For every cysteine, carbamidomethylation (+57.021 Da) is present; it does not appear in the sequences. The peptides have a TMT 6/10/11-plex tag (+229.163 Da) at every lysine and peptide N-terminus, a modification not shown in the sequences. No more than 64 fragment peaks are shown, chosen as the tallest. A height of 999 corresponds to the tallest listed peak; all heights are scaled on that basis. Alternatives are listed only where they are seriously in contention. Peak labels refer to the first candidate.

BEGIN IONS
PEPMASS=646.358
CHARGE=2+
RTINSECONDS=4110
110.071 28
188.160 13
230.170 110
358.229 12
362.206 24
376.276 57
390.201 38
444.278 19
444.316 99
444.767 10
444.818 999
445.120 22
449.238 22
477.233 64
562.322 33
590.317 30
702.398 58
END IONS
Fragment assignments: 376.276 y1 +K, 702.398 y4 +PND, 390.201 b1 +C, 477.233 b2 +S, 590.317 b3 +L, 362.206 a1, 449.238 a2, 562.322 a3, 230.170 cleaved tag
Possible identities:
1. CSLPNDK, probability 95%
Mods: only the fixed ones
Chemical formula: C49[13C]8H96N12[15N]2O17S
Monoisotopic mass: 1290.7008 Da
Intensity explained: 27%
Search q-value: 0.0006
Source protein: WAP four-disulfide core domain protein 2 (WFDC2, Q14508)
Organism: Homo sapiens
Precursor neutral mass: 1290.701 Da
Order not fixed by the main ion series: P4-D6

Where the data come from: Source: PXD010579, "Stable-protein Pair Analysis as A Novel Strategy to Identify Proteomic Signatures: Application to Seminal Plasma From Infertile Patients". The material is from Homo sapiens. Recorded for this sample: material: seminal plasma. Peptides were generated by digestion with trypsin. Fragment spectra were generated by HCD and measured on LTQ Orbitrap Velos.